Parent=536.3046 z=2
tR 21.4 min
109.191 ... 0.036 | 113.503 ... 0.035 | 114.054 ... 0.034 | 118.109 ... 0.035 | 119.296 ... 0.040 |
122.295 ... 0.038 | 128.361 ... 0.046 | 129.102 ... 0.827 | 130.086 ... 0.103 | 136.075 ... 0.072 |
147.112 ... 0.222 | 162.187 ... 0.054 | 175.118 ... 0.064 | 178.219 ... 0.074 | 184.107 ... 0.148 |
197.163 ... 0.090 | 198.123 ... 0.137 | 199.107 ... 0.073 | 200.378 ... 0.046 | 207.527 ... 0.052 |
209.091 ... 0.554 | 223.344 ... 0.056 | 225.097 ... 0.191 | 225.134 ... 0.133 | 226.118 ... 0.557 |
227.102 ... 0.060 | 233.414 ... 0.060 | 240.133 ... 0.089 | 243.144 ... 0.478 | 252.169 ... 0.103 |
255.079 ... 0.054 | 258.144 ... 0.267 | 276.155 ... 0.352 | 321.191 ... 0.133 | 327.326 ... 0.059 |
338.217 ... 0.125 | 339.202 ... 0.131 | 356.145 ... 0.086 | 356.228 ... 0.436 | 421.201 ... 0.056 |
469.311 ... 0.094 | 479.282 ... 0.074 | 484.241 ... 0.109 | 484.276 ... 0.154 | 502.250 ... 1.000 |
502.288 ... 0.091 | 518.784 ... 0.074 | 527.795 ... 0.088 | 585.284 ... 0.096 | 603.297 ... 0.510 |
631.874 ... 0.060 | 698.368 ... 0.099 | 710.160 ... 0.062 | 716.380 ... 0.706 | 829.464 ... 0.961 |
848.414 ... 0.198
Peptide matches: {"NKIITPEEK": 0.99}
Mods: none; Elemental formula: C47H82N12O16; Mass error: -2.4 ppm; Explained intensity: 77%; Taxon: Flavobacterium johnsoniae; Observed mass: 1070.595 Da
Ions assigned: y1 +K (147.112), y2 +E (276.155), y4 +PE (502.250), y5 +T (603.297), y6 +I (716.380), y7 +I (829.464), y8^2 +K (479.282), b2 +NK (243.144), b3 +I (356.228), b4 +I (469.311), y1-H2O (129.102), y1-NH3 (130.086), y2-H2O (258.144), y4-H2O (484.241), y5-H2O (585.284), y6-H2O (698.368), b2-H2O (225.134), b2-NH3 (226.118), b3-H2O (338.217), b3-NH3 (339.202), parent-NH3^2 (527.795), TP internal (199.107), PE-H2O internal (209.091), PE internal (227.102), PEE internal (356.145)

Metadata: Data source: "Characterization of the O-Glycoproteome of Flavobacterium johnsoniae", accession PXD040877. Source species: Flavobacterium johnsoniae UW101. The sample: strain: UW101; extract: SDS-PAGE gel bands, trypsin digest. The peptides come from proteins digested with trypsin. Data were collected on Orbitrap Fusion Lumos.